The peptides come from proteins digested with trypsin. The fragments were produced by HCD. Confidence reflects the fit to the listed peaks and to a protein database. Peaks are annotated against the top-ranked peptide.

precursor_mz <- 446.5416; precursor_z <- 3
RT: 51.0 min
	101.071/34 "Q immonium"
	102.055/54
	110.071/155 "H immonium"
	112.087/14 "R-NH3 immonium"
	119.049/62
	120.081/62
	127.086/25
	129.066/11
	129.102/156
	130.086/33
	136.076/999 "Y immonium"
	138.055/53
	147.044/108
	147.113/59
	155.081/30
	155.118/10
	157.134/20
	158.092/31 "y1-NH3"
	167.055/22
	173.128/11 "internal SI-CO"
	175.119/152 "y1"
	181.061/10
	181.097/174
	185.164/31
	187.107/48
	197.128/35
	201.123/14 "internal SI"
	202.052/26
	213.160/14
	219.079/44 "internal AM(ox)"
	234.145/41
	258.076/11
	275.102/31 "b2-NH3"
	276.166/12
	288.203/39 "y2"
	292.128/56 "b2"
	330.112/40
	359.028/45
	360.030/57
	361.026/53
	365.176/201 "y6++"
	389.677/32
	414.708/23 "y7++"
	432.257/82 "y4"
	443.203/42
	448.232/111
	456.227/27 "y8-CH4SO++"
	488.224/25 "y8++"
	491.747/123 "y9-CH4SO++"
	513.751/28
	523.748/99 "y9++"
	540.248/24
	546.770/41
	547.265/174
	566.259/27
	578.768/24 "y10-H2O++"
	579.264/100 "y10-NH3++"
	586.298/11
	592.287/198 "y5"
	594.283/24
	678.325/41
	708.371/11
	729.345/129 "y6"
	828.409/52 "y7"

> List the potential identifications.
YQAM(ox)VHC(cam)GSIR
Confidence: 0.99